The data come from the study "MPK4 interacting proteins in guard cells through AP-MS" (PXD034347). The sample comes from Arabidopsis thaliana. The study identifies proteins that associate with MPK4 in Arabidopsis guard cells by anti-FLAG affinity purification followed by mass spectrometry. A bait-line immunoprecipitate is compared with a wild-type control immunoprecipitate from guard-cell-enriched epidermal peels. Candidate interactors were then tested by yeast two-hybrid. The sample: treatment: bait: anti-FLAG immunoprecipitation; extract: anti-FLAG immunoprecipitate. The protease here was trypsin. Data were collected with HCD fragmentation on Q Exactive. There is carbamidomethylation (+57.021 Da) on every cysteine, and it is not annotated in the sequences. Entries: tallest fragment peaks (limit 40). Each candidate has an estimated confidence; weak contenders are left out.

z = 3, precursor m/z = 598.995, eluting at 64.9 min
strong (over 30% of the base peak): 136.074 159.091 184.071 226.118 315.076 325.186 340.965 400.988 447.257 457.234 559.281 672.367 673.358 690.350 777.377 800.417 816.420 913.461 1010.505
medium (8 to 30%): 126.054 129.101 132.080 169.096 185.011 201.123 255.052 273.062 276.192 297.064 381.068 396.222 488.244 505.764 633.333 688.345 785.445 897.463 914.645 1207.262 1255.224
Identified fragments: 136.074 (imm(Y)), 169.096 (b2), 396.222 (b4), 457.234 (y8^2), 488.244 (int(PQVY)), 505.764 (y9^2), 559.281 (b5), 672.367 (b6), 785.445 (b7), 800.417 (y7), 913.461 (y8), 1010.505 (y9)
Likeliest peptide: APQVYILPP[Oxidation]PAEQLSR
Match probability: 25%
Lower-ranked matches: APQVYILPPP[Oxidation]AEQLSR [10%]; anything else [65%]
Positional isomers that this scan does not fully resolve.
Neutral mass: 1793.963 Da